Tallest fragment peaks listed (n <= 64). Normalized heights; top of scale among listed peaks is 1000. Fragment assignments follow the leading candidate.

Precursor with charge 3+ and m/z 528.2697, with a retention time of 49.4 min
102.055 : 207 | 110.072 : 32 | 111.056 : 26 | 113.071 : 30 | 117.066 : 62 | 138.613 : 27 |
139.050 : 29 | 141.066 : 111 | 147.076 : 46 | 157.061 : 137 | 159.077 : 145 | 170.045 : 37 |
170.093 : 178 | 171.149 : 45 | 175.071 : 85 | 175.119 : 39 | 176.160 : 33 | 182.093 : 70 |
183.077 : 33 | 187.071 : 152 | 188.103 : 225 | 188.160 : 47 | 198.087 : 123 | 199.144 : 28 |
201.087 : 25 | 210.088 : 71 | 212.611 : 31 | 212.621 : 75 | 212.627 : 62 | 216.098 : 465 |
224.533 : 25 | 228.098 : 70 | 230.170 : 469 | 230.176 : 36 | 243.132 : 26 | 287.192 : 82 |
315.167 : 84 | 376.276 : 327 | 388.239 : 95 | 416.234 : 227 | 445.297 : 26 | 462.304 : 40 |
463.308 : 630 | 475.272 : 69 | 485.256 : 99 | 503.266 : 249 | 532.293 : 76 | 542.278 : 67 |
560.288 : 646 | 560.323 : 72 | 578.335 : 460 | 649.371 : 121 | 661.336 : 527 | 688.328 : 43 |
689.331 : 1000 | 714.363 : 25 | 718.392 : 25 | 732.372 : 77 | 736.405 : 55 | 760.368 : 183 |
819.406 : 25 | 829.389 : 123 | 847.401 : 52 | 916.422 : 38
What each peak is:
m/z 376.28: y1
m/z 463.31: y2
m/z 578.34: y3
m/z 649.37: y4
m/z 736.41: y5
m/z 287.19: b1
m/z 416.23: b2
m/z 503.27: b3
m/z 560.29: b4
m/z 689.33: b5
m/z 760.37: b6
m/z 847.40: b7
m/z 445.30: y2-H2O
m/z 560.32: y3-H2O
m/z 718.39: y5-H2O
m/z 485.26: b3-H2O
m/z 542.28: b4-H2O
m/z 829.39: b7-H2O
m/z 916.42: b8-H2O
m/z 388.24: a2
m/z 475.27: a3
m/z 532.29: a4
m/z 661.34: a5
m/z 732.37: a6
m/z 819.41: a7
m/z 141.07: int AS-H2O
m/z 147.08: int SS-CO
m/z 157.06: int SS-H2O
m/z 159.08: int AS
m/z 175.07: int SS
m/z 183.08: int EA-H2O
m/z 187.07: int GE
m/z 201.09: int EA
m/z 102.06: imm. E
m/z 230.17: intact tag
Leading candidate: [TMT6plex]-GESGEASSADSK[TMT6plex] (99%)
Chemical formula: C58[13C]8H109N15[15N]2O27
Theoretical neutral mass: 1581.7888 Da
Mass error: -1.0 ppm
Explained intensity: 76%
Source protein: LD15904p (pzg, Q9VP57)
Location: 650-661
Precursor neutral mass: 1581.787 Da

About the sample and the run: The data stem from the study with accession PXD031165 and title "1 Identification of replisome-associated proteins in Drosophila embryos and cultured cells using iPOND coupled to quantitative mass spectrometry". The sample is from Drosophila melanogaster. Recorded for this sample: material: whole embryos; time: 3-5 h after egg laying (post-MZT); extract: iPOND streptavidin pull-down of EdU-labelled nascent chromatin; multiplexed conditions: EdU pulse and thymidine chase replicates. The protease here was trypsin. Fragmentation = HCD.